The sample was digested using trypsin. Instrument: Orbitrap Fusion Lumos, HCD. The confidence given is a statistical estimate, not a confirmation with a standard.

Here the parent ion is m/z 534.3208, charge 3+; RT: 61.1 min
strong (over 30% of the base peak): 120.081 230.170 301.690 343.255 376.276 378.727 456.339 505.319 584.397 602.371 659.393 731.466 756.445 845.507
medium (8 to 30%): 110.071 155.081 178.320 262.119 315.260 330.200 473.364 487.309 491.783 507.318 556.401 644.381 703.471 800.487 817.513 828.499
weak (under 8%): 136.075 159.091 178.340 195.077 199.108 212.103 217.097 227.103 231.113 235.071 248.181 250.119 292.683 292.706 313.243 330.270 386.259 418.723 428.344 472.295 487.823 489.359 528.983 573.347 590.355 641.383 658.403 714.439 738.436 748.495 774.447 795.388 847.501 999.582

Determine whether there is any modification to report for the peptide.
Yes. To be listed: a TMT 6/10/11-plex tag on the N-terminus and a TMT 6/10/11-plex tag on K10.

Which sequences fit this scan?
1. (+229.16)-IIQFNPGPEK(+229.16) - 0.99

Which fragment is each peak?
ion	m/z
y1	376.276
y2	505.319
y3	602.371
y3^2	301.690
y4	659.393
y4^2	330.200
y5	756.445
y5^2	378.727
b1	343.255
b2	456.339
b3	584.397
b4	731.466
b5	845.507
b7	999.582
y2-18	487.309
y3-18^2	292.683
y4-18	641.383
y5-18	738.436
b4-17	714.439
a1	315.260
a2	428.344
a3	556.401
a4	703.471
a5	817.513
internal-PG	155.081
internal-PE-28	199.108
internal-NP	212.103
internal-PE	227.103
internal-FN	262.119
F immonium	120.081
whole tag	230.170

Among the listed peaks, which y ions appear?
y1, y2, y3, y4 and y5.

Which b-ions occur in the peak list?
b1, b2, b3, b4, b5 and b7.

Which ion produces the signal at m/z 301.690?
Ion: y3^2. m/z: 301.690. Corresponds to the last 3 residues (PEK), charge 2+.

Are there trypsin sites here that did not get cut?
Zero.